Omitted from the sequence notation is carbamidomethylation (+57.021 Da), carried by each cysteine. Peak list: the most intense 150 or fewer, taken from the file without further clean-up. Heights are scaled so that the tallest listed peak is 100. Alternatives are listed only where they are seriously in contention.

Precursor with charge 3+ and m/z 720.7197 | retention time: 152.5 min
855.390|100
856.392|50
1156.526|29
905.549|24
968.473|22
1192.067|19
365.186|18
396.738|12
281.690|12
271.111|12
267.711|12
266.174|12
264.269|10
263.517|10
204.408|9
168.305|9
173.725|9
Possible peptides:
- LPKPVQELVGMIFDVESMK (very likely)
Mods: none | Formula: C98H162N22O28S2 | Precursor error: +0.1 ppm | Intensity explained: 69% | Protein: Poly [ADP-ribose] polymerase (Parp1, Q921K2) | Order not shown by the fragments: L1-E7, G10-M11, F13-E16, S17-K19
Peak labels:
  855.390 y7
  856.392 y7 isotope
  1156.526 y10
  905.549 b8
  968.473 y8
  365.186 y3
  396.738 b7^2+

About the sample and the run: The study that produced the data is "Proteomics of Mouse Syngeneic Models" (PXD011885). Sample: Mus musculus. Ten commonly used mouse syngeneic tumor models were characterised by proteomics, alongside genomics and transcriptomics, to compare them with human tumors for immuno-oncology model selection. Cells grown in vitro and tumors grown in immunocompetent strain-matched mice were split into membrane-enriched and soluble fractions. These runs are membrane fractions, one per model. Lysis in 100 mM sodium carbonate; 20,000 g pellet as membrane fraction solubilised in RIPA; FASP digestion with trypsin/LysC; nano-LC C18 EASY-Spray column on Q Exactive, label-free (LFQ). Sample conditions: strain: LLCsr; tumor type: lung cancer; extract: membrane-enriched fraction. The peptides come from proteins digested with trypsin. Fragmentation was carried out by HCD, with Q Exactive as the instrument.